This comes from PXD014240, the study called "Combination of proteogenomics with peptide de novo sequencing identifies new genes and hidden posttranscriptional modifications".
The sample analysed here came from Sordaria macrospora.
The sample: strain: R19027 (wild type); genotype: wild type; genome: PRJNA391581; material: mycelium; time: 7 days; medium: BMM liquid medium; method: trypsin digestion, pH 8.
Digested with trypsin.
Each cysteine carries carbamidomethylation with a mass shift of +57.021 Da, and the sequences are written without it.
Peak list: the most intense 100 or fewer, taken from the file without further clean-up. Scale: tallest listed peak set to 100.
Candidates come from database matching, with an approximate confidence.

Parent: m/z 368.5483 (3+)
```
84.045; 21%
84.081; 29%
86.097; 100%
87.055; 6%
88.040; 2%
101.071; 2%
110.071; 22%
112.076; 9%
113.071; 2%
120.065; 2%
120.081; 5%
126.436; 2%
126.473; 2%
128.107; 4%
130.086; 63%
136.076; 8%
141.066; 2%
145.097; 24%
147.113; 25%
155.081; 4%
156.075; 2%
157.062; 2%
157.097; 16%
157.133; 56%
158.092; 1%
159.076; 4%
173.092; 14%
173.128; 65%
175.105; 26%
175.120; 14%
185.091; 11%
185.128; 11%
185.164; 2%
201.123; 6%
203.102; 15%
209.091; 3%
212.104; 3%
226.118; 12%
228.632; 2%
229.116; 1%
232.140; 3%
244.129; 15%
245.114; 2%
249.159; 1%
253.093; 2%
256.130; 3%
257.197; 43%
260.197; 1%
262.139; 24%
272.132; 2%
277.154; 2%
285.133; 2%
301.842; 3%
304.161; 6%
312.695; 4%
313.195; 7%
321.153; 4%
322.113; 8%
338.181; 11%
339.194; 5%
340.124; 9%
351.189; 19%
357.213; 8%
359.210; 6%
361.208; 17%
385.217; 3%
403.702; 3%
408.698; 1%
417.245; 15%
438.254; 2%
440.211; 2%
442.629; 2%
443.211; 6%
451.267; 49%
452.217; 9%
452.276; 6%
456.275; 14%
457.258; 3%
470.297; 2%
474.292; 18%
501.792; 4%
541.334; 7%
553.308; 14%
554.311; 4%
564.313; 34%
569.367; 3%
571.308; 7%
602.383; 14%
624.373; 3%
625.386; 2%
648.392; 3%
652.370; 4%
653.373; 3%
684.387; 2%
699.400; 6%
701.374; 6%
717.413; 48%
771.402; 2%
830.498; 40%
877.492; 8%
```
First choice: TTAIDKLVDK
Certainty: 99%
Other candidates: none found
Calculated monoisotopic mass: 1102.6234 Da; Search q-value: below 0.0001; Observed mass: 1102.623 Da; Residues the ladder does not order: none
Matched peaks: immonium L/I = 86.097, y1-NH3 = 130.086, internal-AI-CO = 157.133, y8^2 = 451.267, y6 = 717.413, y7 = 830.498, immonium K-NH3 = 84.081, a2 = 175.105, y1 = 147.113, y2 = 262.139, internal-TA-CO = 145.097, y4 = 474.292, y3 = 361.208, b2 = 203.102, y2-H2O = 244.129, y5 = 602.383, internal-TA = 173.092, y4-H2O = 456.275, internal-AI = 185.128, b2-H2O = 185.091, internal-IDK = 357.213, y6-H2O = 699.400, y6^2 = 359.210, internal-TA-H2O = 155.081, y9^2 = 501.792, b3-H2O = 256.130, y2-NH3 = 245.114, internal-IDKL = 470.297, immonium D = 88.040